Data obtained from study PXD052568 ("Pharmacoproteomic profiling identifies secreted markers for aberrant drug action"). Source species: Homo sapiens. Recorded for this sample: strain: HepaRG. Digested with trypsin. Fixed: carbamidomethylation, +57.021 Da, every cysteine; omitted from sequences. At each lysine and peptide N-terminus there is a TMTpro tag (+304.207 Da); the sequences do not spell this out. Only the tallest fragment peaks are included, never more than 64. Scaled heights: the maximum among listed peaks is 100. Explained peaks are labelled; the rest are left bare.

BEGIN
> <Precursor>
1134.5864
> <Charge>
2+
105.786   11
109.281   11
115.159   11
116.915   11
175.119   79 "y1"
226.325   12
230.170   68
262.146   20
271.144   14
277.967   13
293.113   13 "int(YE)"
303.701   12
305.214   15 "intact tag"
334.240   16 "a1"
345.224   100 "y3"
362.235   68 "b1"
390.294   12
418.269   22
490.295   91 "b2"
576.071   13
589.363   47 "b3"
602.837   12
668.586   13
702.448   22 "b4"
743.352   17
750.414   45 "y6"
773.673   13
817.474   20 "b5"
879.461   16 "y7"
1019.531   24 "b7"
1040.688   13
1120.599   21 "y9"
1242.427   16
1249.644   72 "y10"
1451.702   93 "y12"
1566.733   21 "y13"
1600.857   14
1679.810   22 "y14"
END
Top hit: GQVLN[+0.9840]SDELQELYEGLR (0.99)
Formula: C92[13C]7H159N23[15N]2O35 | Theoretical neutral mass: 2267.1606 Da | Precursor error: -1.0 ppm | Matched intensity: 71% | Bond coverage: 11 of 16 | From protein: Pyridoxal kinase (PDXK, O00764) | Observed mass: 2267.158 Da